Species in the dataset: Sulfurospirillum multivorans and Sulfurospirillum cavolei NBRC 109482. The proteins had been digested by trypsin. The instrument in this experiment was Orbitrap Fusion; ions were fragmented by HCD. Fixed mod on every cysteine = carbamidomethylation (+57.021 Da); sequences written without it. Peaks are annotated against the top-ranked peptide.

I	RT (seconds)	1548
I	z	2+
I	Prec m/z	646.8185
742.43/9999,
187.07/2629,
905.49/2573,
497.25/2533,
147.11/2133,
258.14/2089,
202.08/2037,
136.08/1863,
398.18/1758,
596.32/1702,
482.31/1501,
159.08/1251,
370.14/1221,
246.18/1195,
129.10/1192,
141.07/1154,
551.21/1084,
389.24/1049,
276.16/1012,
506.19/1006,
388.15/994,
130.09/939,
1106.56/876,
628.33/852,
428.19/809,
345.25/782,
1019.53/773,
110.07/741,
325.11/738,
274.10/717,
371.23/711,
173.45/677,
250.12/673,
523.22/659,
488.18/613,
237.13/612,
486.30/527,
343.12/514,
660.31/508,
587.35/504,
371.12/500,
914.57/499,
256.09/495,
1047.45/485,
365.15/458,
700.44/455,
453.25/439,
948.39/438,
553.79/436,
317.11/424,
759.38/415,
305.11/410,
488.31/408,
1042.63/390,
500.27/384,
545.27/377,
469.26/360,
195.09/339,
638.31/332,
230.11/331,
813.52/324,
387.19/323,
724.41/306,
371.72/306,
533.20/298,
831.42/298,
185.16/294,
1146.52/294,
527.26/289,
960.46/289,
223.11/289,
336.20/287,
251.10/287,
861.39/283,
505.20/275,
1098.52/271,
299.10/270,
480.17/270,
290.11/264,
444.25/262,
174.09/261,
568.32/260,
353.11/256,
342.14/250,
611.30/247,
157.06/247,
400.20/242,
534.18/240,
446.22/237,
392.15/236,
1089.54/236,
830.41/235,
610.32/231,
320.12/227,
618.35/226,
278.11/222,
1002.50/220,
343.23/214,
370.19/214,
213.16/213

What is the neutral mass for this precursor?
Computed: 1291.622 Da. Method: (m/z − 1.00728) × 2.

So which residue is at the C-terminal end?
It is lysine (K).

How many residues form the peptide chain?
11 amino acid residues.

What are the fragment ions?
y1 +K = 147.11; y2 +V = 246.18; y3 +V = 345.25; y4 +H = 482.31; y6 +PY = 742.43; y6^2 = 371.72; y7 +Y = 905.49; y7^2 = 453.25; y8 +N = 1019.53; y9 +S = 1106.56; y9^2 = 553.79; y10^2 +D = 611.30; b2 +AD = 187.07; b3 +S = 274.10; b4 +N = 388.15; b5 +Y = 551.21; b8 +PYH = 948.39; b9 +V = 1047.45; b10 +V = 1146.52; y1-H2O = 129.10; y1-NH3 = 130.09; y8-NH3 = 1002.50; y9-NH3 = 1089.54; y9-NH3^2 = 545.27; b3-H2O = 256.09; b4-H2O = 370.14; b4-NH3 = 371.12; b5-H2O = 533.20; b5-NH3 = 534.18; a2 = 159.08; a5 = 523.22; precursor-NH3^2 = 638.31; int. SN-CO = 174.09; int. SN = 202.08; int. HV = 237.13; int. NY-CO = 250.12; int. NY = 278.11; int. DSN-H2O = 299.10; int. DSN = 317.11; int. HVV = 336.20; int. SNY = 365.15; int. PYH = 398.18; int. YHV = 400.20; int. DSNY = 480.17; int. PYHV = 497.25; int. PYHVV = 596.32; immonium H = 110.07; immonium Y = 136.08

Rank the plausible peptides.
ADSNYPYHVVK - near certain, 99%
Probably co-isolated: YSGATLITPNKK [z=2] - b2 = 251.10; y4 = 486.30; y5 = 587.35; y6 = 700.44; y7 = 813.52; y8 = 914.57; y10 = 1042.63